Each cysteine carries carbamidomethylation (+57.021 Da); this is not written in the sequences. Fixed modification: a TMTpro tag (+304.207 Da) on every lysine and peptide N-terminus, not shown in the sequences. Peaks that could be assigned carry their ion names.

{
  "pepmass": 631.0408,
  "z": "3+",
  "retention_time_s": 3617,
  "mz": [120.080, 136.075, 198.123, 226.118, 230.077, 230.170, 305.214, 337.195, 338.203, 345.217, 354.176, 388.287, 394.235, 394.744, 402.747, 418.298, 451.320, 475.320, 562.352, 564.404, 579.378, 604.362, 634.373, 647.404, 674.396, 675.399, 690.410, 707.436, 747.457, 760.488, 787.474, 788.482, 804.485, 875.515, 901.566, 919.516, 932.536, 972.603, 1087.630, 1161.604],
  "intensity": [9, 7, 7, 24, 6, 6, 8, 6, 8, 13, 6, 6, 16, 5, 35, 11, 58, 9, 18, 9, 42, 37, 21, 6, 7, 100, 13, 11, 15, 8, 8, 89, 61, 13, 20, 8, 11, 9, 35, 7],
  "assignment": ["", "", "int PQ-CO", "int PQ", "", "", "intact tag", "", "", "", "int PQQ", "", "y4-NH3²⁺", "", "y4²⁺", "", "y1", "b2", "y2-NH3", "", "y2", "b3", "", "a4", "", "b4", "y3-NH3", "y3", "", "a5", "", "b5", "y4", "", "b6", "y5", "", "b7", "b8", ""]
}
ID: GLEALLADPQQK
Conf.: confident
PTMs: only the fixed ones | Molecular formula: C72[13C]14H145N17[15N]4O25 | Precursor error: -3.5 ppm | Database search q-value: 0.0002 | Protein's organism: Homo sapiens | Measured neutral mass: 1890.101 Da

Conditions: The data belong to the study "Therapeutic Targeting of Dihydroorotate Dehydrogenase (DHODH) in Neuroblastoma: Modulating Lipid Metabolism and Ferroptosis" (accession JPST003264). Organism(s): Homo sapiens. Cells lysed in SDC/SLS phase-transfer buffer, reduced, alkylated, Lys-C/trypsin digested, TMTpro 18-plex labelled, pooled, high-pH reversed-phase fractionated into 8 fractions; nano-LC C18 50 min gradient, Orbitrap Fusion Lumos DDA HCD MS2. The sample: strain: SK-N-BE(2)C; material: cells; medium: DMEM with 10% fetal bovine serum; mixed conditions: Regorafenib vs DMSO vehicle, DHODH shRNA knockdown vs LacZ control; fraction: fraction 7. Enzymatic digestion was performed using trypsin. Run on Orbitrap Fusion Lumos, fragmented with HCD.